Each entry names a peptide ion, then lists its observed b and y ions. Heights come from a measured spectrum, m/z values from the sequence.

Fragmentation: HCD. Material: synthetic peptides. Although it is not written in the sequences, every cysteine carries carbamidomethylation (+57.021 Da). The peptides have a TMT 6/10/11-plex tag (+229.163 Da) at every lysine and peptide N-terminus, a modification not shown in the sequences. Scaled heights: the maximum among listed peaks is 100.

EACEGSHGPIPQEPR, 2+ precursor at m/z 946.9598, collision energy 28
175.1190:26 "y1"
272.1717:100 "y2"
359.2128:42 "b1"
401.2143:6 "y3"
430.2499:19 "b2"
500.7214:6 "b7 2+"
529.2322:14 "b8 2+"
577.7585:3 "b9 2+"
590.2806:15 "b3"
626.3256:69 "y5"
634.3005:17 "b10 2+"
719.3232:22 "b4"
739.4097:3 "y6"
746.8563:9 "b12 2+"
767.8570:6 "y14 2+"
776.3446:17 "b5"
811.3775:9 "b13 2+"
836.4625:17 "y7"
863.3766:27 "b6"
893.4839:44 "y8"

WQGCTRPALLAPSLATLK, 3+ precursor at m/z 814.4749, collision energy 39
376.2757:100 "y1"
416.2495:29 "b1"
479.8104:5 "y7 2+"
489.3598:38 "y2"
509.7581:25 "b6 2+"
544.3081:21 "b2"
590.4075:45 "y3"
593.8031:8 "b8 2+"
601.3296:5 "b3"
650.3451:21 "b9 2+"
661.4446:33 "y4"
706.8871:35 "b10 2+"
742.4057:43 "b11 2+"
761.3602:13 "b4"
774.5287:14 "y5"
834.4481:24 "b13 2+"
841.0323:3 "y14 2+"
861.5607:16 "y6"
862.4079:6 "b5"
890.9901:15 "b14 2+"
926.5087:21 "b15 2+"
949.5583:12 "y16 2+"
958.6135:48 "y7"
977.0325:13 "b16 2+"
1013.5876:16 "y17 2+"
1018.5090:4 "b6"
1029.6505:14 "y8"
1033.5746:7 "b17 2+"
1299.6830:10 "b9"
1412.7670:6 "b10"
1423.9086:5 "y12"
1483.8041:7 "b11"

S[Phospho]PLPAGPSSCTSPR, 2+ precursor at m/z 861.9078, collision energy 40
175.1190:23 "y1"
272.1717:29 "y2"
359.2037:17 "y3"
397.1686:79 "b1"
446.2031:2 "y8 2+"
460.2514:12 "y4"
474.7138:3 "y9 2+"
558.7587:16 "y11 2+"
607.3054:18 "b3"
620.2820:8 "y5"
707.3141:9 "y6"
775.3953:4 "b5"
794.3461:6 "y7"
832.4167:9 "b6"
891.3989:20 "y8"
948.4203:34 "y9"
1019.4575:17 "y10"
1116.5103:100 "y11"
1229.5942:10 "y12"
1326.6471:65 "y13"

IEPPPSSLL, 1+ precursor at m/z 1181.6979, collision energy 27
343.2543:5 "b1"
472.2969:36 "b2"
516.3028:2 "y5"
569.3496:11 "b3"
613.3555:14 "y6"
666.4024:3 "b4"
710.4083:100 "y7"
839.4509:5 "y8"
850.4872:3 "b6"
937.5192:4 "b7"
1050.6033:8 "b8"

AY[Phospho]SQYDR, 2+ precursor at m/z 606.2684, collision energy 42
175.1190:100 "y1"
290.1459:9 "y2"
301.2073:18 "b1"
453.2092:7 "y3"
544.2370:16 "b2"
581.2678:2 "y4"
631.2690:12 "b3"
668.2998:3 "y5"
759.3276:17 "b4"
922.3909:3 "b5"

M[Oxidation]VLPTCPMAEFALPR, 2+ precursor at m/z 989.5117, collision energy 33
175.1190:3 "y1"
272.1717:23 "y2"
377.2056:29 "b1"
456.2929:3 "y4"
476.2740:35 "b2"
589.3581:48 "b3"
603.3613:23 "y5"
803.4410:3 "y7"
947.4892:10 "b6"
1031.5343:19 "y9"
1191.5649:6 "y10"
1292.6125:6 "y11"
1389.6654:100 "y12"
1502.7494:19 "y13"
1601.8179:10 "y14"

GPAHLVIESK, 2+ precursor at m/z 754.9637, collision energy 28
287.1917:26 "b1"
376.2757:17 "y1"
384.2444:4 "b2"
402.7551:4 "y5 2+"
455.2816:28 "b3"
463.3078:55 "y2"
527.8265:6 "y7 2+"
592.3405:83 "b4"
611.8715:17 "y9 2+"
705.4245:100 "b5"
804.5028:96 "y5"
917.5770:51 "b7"
1046.6196:25 "b8"
1054.6458:15 "y7"
1125.6830:4 "y8"
1133.6516:6 "b9"
1222.7357:9 "y9"

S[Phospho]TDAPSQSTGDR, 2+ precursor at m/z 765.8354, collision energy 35
175.1190:62 "y1"
347.1674:6 "y3"
397.1686:17 "b1"
424.1989:2 "y8 2+"
448.2150:6 "y4"
498.2162:2 "b2"
535.2471:11 "y5"
613.2432:45 "b3"
663.3057:4 "y6"
684.2803:26 "b4"
750.3376:5 "y7"
847.3904:40 "y8"
918.4276:100 "y9"
1033.4545:7 "y10"
1134.5022:18 "y11"
1356.5518:3 "b11"

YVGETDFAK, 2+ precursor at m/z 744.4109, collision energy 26
376.2757:9 "y1"
393.2336:47 "b1"
447.3128:8 "y2"
492.3019:35 "b2"
549.3234:10 "b3"
594.3813:100 "y3"
678.3660:24 "b4"
709.4082:11 "y4"
779.4137:8 "b5"
810.4559:25 "y5"
894.4406:84 "b6"
996.5200:50 "y7"
1041.5090:8 "b7"
1095.5884:37 "y8"
1112.5461:11 "b8"